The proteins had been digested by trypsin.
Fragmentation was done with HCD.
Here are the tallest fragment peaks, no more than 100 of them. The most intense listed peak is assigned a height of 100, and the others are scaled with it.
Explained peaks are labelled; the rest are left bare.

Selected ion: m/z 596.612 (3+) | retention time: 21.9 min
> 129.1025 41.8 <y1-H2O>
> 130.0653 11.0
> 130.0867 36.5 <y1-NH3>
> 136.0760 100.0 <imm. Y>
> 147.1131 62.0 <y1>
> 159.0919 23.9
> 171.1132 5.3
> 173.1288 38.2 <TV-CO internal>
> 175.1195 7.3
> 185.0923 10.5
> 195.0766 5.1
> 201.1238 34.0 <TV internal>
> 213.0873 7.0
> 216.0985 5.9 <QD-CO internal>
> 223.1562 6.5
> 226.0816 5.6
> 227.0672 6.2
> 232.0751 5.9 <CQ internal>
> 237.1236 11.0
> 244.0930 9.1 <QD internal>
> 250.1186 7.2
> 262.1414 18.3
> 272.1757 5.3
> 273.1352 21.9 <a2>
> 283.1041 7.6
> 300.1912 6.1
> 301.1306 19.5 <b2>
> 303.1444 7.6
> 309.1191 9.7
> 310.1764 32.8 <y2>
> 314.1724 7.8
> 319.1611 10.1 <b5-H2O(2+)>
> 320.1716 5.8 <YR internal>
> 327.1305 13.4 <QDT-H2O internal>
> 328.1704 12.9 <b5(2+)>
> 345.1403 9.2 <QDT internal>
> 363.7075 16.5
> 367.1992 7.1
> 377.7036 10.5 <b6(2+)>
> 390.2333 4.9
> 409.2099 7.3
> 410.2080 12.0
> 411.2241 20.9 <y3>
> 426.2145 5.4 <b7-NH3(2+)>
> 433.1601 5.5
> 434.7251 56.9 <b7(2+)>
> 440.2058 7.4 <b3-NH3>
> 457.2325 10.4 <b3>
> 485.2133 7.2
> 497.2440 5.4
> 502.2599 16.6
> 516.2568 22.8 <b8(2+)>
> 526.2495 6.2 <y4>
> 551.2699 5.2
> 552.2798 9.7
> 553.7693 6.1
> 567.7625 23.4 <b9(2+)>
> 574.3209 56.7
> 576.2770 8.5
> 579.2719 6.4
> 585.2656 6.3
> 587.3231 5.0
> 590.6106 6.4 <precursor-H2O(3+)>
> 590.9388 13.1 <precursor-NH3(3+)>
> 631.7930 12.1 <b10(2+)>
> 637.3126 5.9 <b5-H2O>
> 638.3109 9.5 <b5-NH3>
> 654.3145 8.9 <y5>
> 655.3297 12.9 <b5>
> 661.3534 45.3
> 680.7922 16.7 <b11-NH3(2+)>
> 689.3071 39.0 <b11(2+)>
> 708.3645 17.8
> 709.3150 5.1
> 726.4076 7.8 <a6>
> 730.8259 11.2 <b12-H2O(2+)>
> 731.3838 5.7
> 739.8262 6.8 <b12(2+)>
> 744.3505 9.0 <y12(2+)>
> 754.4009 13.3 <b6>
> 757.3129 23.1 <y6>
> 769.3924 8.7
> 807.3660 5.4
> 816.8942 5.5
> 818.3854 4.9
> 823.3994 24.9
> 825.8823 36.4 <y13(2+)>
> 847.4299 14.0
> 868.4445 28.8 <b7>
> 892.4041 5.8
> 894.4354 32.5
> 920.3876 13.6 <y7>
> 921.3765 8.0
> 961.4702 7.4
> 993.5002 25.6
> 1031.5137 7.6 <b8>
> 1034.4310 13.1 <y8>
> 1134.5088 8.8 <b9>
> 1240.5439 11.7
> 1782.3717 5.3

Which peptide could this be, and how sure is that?
1. HYRPTVNYCQDTYK - confident

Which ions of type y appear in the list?
y1, y2, y3, y4, y5, y6, y7, y8, y12 and y13.

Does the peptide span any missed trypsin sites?
Count: 0.

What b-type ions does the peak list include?
b2, b3, b5, b6, b7, b8, b9, b10, b11 and b12.